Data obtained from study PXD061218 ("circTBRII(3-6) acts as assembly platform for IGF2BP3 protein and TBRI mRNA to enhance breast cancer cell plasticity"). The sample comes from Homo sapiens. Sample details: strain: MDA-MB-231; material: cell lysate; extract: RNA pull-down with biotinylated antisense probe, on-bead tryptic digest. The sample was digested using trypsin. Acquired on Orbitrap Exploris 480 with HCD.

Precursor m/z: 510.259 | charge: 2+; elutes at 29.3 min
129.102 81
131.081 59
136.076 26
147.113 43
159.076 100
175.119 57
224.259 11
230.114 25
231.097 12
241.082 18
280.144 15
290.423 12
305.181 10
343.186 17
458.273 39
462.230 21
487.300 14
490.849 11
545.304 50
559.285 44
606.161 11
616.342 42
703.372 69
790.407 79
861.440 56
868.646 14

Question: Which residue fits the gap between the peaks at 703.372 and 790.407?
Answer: The difference is 87.035, which corresponds to serine (S), residue mass 87.032.

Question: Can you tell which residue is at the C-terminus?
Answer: Arginine, i.e. R.

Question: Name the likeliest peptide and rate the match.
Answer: SAASSASPVSR [0.99]

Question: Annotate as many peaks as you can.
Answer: 131.081 -> a2 | 159.076 -> b2 | 175.119 -> y1 | 230.114 -> b3 | 343.186 -> y7-H2O^2 | 458.273 -> y4 | 545.304 -> y5 | 616.342 -> y6 | 703.372 -> y7 | 790.407 -> y8 | 861.440 -> y9

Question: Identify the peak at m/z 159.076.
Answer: The signal at m/z 159.076 corresponds to b2, namely the first 2 residues (SA), charge 1+.

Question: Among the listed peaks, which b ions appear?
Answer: b2 and b3.

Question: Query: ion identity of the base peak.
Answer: That peak, m/z 159.076, is b2: the first 2 residues (SA), charge 1+.